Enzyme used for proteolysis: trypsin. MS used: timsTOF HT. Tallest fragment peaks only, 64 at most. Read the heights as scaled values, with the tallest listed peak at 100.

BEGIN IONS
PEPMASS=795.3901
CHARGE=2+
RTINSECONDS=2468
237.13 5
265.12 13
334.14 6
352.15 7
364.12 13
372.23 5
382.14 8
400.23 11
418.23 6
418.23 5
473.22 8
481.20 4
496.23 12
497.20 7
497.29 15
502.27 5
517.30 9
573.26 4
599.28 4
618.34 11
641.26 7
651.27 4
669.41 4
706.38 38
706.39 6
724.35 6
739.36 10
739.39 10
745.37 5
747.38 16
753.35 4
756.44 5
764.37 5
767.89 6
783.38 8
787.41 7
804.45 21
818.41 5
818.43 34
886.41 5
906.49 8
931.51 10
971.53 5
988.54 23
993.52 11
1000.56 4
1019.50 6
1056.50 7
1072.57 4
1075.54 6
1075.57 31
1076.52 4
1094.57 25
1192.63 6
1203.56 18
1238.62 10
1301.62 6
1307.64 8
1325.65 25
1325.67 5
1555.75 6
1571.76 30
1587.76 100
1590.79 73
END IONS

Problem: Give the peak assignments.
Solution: [(418.23, "y4"), (517.30, "y5 +V"), (618.34, "y6 +T"), (747.38, "y7 +Q[Deamidated]"), (818.43, "y8 +A"), (931.51, "y9 +L"), (988.54, "y10 +G"), (1075.57, "y11 +S"), (1238.62, "y12 +Y"), (1325.65, "y13 +S"), (265.12, "b2 +TY"), (352.15, "b3 +S"), (1307.64, "y13-18"), (334.14, "b3-18"), (497.20, "b4-18"), (641.26, "b6-18"), (237.13, "a2")]

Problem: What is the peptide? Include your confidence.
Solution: TYSYSGLAQ[Deamidated]TVVDGK (prob. 0.99)

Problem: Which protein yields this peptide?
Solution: Uncharacterized protein (D1631_05000, A0A3M7TE44), residues 603 to 617 (shared; other genes: 1).

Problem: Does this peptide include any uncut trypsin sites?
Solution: None present.

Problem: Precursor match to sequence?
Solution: The deviation from the calculated m/z of 795.3883 is +2.2 ppm.

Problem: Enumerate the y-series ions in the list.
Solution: y4, y5, y6, y7, y8, y9, y10, y11, y12 and y13.